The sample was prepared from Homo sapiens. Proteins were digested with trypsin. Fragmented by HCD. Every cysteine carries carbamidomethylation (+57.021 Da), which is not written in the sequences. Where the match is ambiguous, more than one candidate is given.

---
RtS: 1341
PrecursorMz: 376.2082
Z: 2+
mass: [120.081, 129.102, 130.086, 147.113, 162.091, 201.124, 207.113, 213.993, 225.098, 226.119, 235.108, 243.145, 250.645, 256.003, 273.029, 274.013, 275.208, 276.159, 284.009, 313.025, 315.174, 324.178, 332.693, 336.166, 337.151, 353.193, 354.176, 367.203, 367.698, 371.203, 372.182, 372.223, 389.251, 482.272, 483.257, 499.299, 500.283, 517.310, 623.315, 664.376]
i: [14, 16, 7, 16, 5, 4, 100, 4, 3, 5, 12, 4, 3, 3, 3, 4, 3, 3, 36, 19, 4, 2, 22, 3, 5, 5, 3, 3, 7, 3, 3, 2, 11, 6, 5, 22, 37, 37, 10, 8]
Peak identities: y1 +K 147.113 | y2 +K 275.208 | y3 +N 389.251 | y4 +Q 517.310 | y5 +F 664.376 | y5++ 332.693 | b2 +SF 235.108 | y1-H2O 129.102 | y1-NH3 130.086 | y3-NH3 372.223 | y4-H2O 499.299 | y4-NH3 500.283 | y4-NH3++ 250.645 | y5-NH3++ 324.178 | a2 207.113 | p-H2O++ 367.203 | p-NH3++ 367.698 | NK internal 243.145 | QNK internal 371.203 | imm F 120.081
First choice: SFQNKK (prob. 0.99)
Modifications: none
Elemental formula: C33H54N10O10
Calculated mass: 750.4024 Da
Precursor error: -0.8 ppm
Neutral mass: 750.402 Da